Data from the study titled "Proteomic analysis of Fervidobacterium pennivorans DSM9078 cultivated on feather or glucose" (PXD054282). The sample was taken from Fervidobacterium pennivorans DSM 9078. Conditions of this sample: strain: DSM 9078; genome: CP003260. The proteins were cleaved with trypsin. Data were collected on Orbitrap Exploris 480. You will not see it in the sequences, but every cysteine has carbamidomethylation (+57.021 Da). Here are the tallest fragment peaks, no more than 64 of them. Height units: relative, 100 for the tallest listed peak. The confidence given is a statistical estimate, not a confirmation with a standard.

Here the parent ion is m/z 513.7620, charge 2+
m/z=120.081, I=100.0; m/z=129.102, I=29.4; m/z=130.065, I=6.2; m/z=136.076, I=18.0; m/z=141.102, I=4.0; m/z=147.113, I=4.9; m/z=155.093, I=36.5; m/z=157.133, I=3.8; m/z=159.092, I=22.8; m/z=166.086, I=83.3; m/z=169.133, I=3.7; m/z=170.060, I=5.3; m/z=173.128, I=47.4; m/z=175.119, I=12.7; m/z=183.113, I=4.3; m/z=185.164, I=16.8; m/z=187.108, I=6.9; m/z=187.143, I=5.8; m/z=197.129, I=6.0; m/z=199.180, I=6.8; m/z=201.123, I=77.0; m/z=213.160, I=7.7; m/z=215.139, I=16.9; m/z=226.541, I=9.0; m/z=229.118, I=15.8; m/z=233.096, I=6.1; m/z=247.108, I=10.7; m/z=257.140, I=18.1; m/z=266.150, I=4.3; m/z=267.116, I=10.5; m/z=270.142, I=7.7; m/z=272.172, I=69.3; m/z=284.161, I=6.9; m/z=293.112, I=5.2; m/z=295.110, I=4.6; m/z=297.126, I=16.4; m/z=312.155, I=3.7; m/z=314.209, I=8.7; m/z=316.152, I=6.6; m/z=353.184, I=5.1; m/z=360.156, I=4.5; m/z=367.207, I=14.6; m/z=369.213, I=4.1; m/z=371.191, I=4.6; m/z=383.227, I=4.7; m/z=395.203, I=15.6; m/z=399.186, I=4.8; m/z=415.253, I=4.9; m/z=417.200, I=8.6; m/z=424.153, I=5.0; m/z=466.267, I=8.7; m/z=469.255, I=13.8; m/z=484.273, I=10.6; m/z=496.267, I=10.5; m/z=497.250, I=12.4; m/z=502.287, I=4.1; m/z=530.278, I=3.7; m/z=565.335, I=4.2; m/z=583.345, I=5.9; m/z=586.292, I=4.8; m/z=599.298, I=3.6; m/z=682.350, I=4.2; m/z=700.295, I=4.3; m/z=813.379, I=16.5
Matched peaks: 120.081 is F immonium, 166.086 is y1, 173.128 is a2, 183.113 is b2-18, 201.123 is b2, 297.126 is y2, 314.209 is b3, 316.152 is internal SVE, 360.156 is internal VEM, 415.253 is b4, 417.200 is internal TSVE, 484.273 is b5-18, 502.287 is b5, 583.345 is b6-18
Peptide: TVITSVEMF
Estimated confidence: 99%
Other possibilities: none
Mods: none | Mass error: -0.9 ppm | Explained intensity: 42% | Backbone bonds with an ion: 6 of 8 | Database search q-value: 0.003 | From protein: Elongation factor Tu (tuf, H9UD99) | Position in protein: 258-266 | Measured neutral mass: 1025.509 Da | Specificity: one end was not made by the enzyme | Order taken from the database: T1-V2, V6-E7